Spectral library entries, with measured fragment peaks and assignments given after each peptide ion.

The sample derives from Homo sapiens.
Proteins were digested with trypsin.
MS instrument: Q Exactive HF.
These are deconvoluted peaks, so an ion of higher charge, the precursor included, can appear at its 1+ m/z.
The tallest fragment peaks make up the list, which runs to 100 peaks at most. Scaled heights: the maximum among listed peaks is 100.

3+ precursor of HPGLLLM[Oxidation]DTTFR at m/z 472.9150
147.065|33
147.114|17
156.075|15
157.133|19
163.097|17
171.113|32
173.129|20
175.118|86 [y1]
177.112|33
183.112|14
183.148|17
187.145|27
199.180|17
201.124|27
207.122|17 [a2]
215.139|24
235.118|72 [b2]
268.165|18 [PGL internal]
274.131|22 [b3-H2O]
304.440|26
314.692|69
322.184|20 [y2]
379.234|30
381.247|21 [PGLL internal]
405.225|31 [b4]
430.234|16
482.273|13
518.306|37 [b5]
524.284|41 [y4]
531.321|54
628.376|100
631.390|35 [b6]
639.304|48 [y5]
720.517|34
722.341|21 [y6-CH4SO]
775.446|37
899.896|15
1203.858|17
Probability: 0.99

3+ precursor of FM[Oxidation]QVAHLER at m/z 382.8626
146.060|5
147.113|20
155.117|5
156.077|3
158.092|8 [y1-NH3]
165.069|14
166.061|3
166.086|3
170.060|5
171.076|3
173.129|8
174.055|9
175.089|3
175.119|62 [y1]
178.087|5
181.109|4 [AH-CO internal]
182.045|8
182.128|14
183.113|20
183.150|3
185.166|3
187.089|3
191.118|3
195.076|5
197.129|3
199.071|3
200.139|10 [QV-CO internal]
201.124|6
203.118|14
209.103|8 [AH internal]
210.124|4
212.102|16
214.086|54
215.139|7 [LE-CO internal]
217.717|16
219.134|12
223.108|28
223.156|6 [HL-CO internal]
226.118|5
228.133|3 [QV internal]
231.114|26 [b2-CH4SO]
232.140|3
237.135|4
237.977|3
239.973|3
240.134|4
242.150|4
243.134|6 [LE internal]
246.156|5
248.138|4
251.104|11
251.149|11 [HL internal]
272.171|6
276.100|9 [M[Oxidation]Q internal]
295.111|4 [b2]
304.161|30 [y2]
311.173|13
322.189|3 [AHL internal]
332.687|4
336.200|4
338.182|9
342.184|4
362.708|6 [y6^2]
375.170|6 [M[Oxidation]QV internal]
391.208|7
406.225|6
416.261|5
417.245|56 [y3]
417.732|19 [y7-H2O^2]
419.204|11
446.270|7
450.738|7
451.231|8 [AHLE internal]
460.277|4
468.256|9 [y8-CH4SO^2]
482.737|4
500.257|3 [y8^2]
501.341|5
513.313|9
519.269|3
522.305|6
529.274|7 [b5-CH4SO]
537.278|6 [y4-NH3]
554.304|96 [y4]
561.296|7
590.266|4
608.312|4 [y5-NH3]
625.341|100 [y5]
635.322|4
651.346|5
698.357|18
724.408|36 [y6]
734.392|5
763.509|6
835.438|8
835.446|44 [y7-NH3]
852.466|4 [y7]
862.456|3
1082.571|11
1146.572|13 [precursor]
Probability: 0.99